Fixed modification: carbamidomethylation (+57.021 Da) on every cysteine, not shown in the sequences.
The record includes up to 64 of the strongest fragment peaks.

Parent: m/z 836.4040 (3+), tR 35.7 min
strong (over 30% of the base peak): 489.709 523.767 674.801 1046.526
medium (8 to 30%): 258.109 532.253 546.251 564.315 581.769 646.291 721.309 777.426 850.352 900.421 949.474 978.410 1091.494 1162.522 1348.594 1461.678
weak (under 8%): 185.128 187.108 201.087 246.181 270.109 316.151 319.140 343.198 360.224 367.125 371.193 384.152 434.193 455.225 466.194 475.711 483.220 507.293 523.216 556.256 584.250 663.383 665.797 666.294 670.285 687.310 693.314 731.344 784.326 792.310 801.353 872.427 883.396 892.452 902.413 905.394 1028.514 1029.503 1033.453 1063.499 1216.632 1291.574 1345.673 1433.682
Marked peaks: internal LA 185.128, b2 187.108, internal AE 201.087, y2 246.181, internal EQ 258.109, internal PGD 270.109, b3 316.151, internal GFN 319.140, y3-NH3 343.198, y3 360.224, internal EQL 371.193, internal PGDN 384.152, internal PGDNV 483.220, b8(2+) 489.709, y4 507.293, y10(2+) 523.767, b9(2+) 546.251, a5 556.256, y5 564.315, b10(2+) 581.769, b5 584.250, b11(2+) 646.291, y6 663.383, b12-H2O(2+) 665.797, b12-NH3(2+) 666.294, b12(2+) 674.801, a6 693.314, b6 721.309, b13(2+) 731.344, y7 777.426, b7 850.352, y8 892.452, y9 949.474, b8 978.410, y10-H2O 1028.514, y10-NH3 1029.503, y10 1046.526, a9 1063.499, b9 1091.494, b10 1162.522, y12 1216.632, b11 1291.574, y13 1345.673, b12 1348.594, a13 1433.682, b13 1461.678
Peptide call: SVEMHHEQLAEGLPGDNVGFNVK (99%)
Mods: none | Backbone bonds with an ion: 19 of 22 | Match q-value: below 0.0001 | From protein: Elongation factor 1-alpha (CTHT_0012210, G0S136) | Location: 290-312 | Species: Chaetomium thermophilum

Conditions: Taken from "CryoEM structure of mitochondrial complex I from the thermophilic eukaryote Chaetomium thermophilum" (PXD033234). The sample analysed here came from Thermochaetoides thermophila. Recorded for this sample: material: purified mitochondrial complex I. The enzyme used for digestion was trypsin. How were the spectra acquired? On Orbitrap Fusion Lumos, using HCD.